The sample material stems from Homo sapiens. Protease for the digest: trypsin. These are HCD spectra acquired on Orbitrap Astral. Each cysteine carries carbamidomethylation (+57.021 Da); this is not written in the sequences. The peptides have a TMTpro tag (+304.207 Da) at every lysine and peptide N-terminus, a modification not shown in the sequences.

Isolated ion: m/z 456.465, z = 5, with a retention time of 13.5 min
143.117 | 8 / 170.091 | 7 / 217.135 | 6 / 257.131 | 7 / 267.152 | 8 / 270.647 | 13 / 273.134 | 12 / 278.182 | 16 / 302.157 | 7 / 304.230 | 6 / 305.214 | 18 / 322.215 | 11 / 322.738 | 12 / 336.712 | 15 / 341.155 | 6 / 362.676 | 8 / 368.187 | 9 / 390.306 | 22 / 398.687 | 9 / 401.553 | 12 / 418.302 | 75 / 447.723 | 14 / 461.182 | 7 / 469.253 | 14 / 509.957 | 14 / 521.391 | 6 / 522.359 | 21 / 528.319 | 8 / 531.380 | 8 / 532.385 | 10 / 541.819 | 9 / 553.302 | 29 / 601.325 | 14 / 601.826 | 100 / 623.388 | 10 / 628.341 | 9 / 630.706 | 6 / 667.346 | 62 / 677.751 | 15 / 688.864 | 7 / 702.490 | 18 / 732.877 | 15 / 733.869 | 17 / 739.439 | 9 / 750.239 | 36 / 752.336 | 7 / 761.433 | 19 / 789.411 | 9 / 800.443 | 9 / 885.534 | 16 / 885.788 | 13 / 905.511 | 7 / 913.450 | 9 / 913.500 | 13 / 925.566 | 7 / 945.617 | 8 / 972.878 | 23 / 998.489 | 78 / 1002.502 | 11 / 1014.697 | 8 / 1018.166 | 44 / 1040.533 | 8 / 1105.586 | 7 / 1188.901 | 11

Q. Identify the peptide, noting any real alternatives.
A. {"LILGLMMPPAHYDAK": 0.99}

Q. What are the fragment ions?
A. 522.359 [y2+ +AK], 800.443 [y4+ +YD], 469.253 [y5++ +H], 1105.586 [y7+ +PA], 553.302 [y7++], 601.826 [y8++ +P], 401.553 [y8+++], 667.346 [y9++ +M], 732.877 [y10++ +M], 789.411 [y11++ +L], 418.302 [b1+ +L], 531.380 [b2+ +I], 945.617 [b6+], 390.306 [a1+], 305.214 [intact tag]

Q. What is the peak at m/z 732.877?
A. The identity of the m/z 732.877 peak is y10++: the last 10 residues (MMPPAHYDAK), charge 2+.

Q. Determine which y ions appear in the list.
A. y2, y4, y5, y7, y8, y9, y10 and y11.

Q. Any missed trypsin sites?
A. No, none.

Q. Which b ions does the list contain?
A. b1, b2 and b6.